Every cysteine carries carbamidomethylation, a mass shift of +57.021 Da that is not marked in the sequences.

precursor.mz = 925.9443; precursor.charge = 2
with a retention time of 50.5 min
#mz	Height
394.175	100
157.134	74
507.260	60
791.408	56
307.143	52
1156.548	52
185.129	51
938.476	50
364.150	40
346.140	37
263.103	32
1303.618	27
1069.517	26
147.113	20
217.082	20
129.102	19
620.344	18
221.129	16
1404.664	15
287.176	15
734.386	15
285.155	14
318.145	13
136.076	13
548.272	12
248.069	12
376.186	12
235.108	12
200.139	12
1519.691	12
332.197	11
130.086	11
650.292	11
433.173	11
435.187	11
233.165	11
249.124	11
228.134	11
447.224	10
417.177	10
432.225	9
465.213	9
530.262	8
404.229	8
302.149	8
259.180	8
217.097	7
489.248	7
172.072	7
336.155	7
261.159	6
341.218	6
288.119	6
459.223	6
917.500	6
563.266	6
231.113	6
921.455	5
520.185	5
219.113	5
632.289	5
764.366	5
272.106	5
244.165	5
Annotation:
- 147.11: y1
- 307.14: y2
- 394.18: y3
- 507.26: y4
- 620.34: y5
- 734.39: y6
- 791.41: y7
- 938.48: y8
- 1069.52: y9
- 1156.55: y10
- 1303.62: y11
- 1404.66: y12
- 1519.69: y13
- 185.13: b2
- 332.20: b3
- 447.22: b4
- 548.27: b5
- 129.10: y1-H2O
- 130.09: y1-NH3
- 489.25: y4-H2O
- 921.46: y8-NH3
- 530.26: b5-H2O
- 764.37: b7-H2O
- 157.13: a2
- 172.07: GN internal
- 200.14: NI-CO internal
- 217.08: DT internal
- 217.10: FS-H2O internal
- 221.13: TF-CO internal
- 228.13: NI internal
- 231.11: TF-H2O internal
- 233.17: LF-CO internal
- 235.11: FS internal
- 248.07: SC internal
- 249.12: TF internal
- 261.16: LF internal
- 263.10: FD internal
- 285.16: GNI internal
- 318.15: TFS-H2O internal
- 336.16: TFS internal
- 341.22: NIL internal
- 346.14: FDT-H2O internal
- 364.15: FDT internal
- 376.19: LFD internal
- 432.23: FGNI internal
Assignment: ALFDTFSMFGNILSCK
Assignment confidence: 99%
Modified residues: only the fixed ones; Chemical formula: C84H127N19O24S2; Precursor error: -0.1 ppm; Bonds covered: 14 of 15; Taxon: Plasmodium falciparum; Neutral mass: 1849.874 Da; Stretches of unproven order: A1-L2

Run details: The sample was prepared from Plasmodium falciparum 3D7. Experimental condition: strain: 3D7; genotype: PfMed31 HA-tagged; treatment: bait: PfMed31-HA. Peptides were generated by digestion with trypsin. Instrument = Q Exactive.